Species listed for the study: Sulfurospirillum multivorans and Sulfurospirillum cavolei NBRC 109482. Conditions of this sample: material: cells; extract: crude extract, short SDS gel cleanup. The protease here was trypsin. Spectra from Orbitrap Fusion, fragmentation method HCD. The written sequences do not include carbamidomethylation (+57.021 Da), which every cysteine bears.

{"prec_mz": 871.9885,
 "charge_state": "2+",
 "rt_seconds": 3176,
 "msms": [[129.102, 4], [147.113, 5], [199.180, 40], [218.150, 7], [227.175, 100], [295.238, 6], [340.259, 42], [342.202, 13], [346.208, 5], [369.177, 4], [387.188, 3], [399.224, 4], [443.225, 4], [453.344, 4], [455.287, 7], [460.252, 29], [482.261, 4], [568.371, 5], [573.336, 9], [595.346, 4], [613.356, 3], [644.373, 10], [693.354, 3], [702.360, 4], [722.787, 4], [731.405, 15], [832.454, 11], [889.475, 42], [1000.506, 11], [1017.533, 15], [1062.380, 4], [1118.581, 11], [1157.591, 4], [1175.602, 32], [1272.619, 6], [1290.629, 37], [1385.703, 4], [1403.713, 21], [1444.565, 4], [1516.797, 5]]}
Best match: ILILDGTQGTSAINQAK, 99%
Formula: C75H131N21O26; Theoretical neutral mass: 1741.9574 Da; Mass error: +2.9 ppm; Share of listed intensity explained: 94%; Backbone bonds with an ion: 15 of 16; Measured neutral mass: 1741.962 Da
Ions assigned:
m/z 129.102: y1-18
m/z 147.113: y1
m/z 199.180: a2
m/z 218.150: y2
m/z 227.175: b2
m/z 340.259: b3
m/z 342.202: int. ILD
m/z 346.208: y3
m/z 387.188: int. LDGT
m/z 399.224: int. ILDG
m/z 443.225: y4-17
m/z 453.344: b4
m/z 455.287: int. LILD
m/z 460.252: y4
m/z 568.371: b5
m/z 573.336: y5
m/z 644.373: y6
m/z 693.354: y14-18^2
m/z 702.360: y14^2
m/z 731.405: y7
m/z 832.454: y8
m/z 889.475: y9
m/z 1000.506: y10-17
m/z 1017.533: y10
m/z 1118.581: y11
m/z 1157.591: y12-18
m/z 1175.602: y12
m/z 1272.619: y13-18
m/z 1290.629: y13
m/z 1385.703: y14-18
m/z 1403.713: y14
m/z 1516.797: y15